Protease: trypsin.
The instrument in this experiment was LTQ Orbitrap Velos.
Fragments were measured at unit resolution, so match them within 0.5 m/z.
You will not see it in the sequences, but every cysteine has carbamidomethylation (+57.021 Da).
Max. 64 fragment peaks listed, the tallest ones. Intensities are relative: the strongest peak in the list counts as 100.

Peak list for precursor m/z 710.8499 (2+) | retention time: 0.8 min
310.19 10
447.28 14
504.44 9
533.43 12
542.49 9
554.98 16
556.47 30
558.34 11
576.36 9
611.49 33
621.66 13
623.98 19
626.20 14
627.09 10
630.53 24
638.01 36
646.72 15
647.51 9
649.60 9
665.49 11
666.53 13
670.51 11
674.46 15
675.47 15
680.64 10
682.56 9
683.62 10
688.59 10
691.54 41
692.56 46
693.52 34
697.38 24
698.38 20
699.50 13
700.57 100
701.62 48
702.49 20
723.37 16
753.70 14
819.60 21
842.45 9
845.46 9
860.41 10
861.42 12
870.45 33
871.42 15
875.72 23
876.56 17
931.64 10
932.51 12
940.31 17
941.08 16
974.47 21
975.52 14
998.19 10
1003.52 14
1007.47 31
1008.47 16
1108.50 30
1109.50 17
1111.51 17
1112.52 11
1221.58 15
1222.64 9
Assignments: {"y2 +YK": 310.19, "y3 +H": 447.28, "y4 +E": 576.36, "y5 +F": 723.37, "y6 +F": 870.45, "y7 +H": 1007.47, "y7++": 504.44, "y8 +T": 1108.50, "y8++": 554.98, "y9 +I": 1221.58, "y9++": 611.49, "b7": 845.46, "b8 +E": 974.47, "b9 +H": 1111.51, "b10++ +Y": 638.01, "y6 isotope": 871.42, "b8 isotope": 975.52, "y7 isotope": 1008.47, "y8 isotope": 1109.50, "b9 isotope": 1112.52, "y9 isotope": 1222.64}
Best candidate: AQITHFFEHYK (prob. 0.99)
PTMs: none | Molecular formula: C68H93N17O17 | Share of listed intensity explained: 32% | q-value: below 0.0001 | Observed mass: 1419.685 Da | Residues the ladder does not order: A1-Q2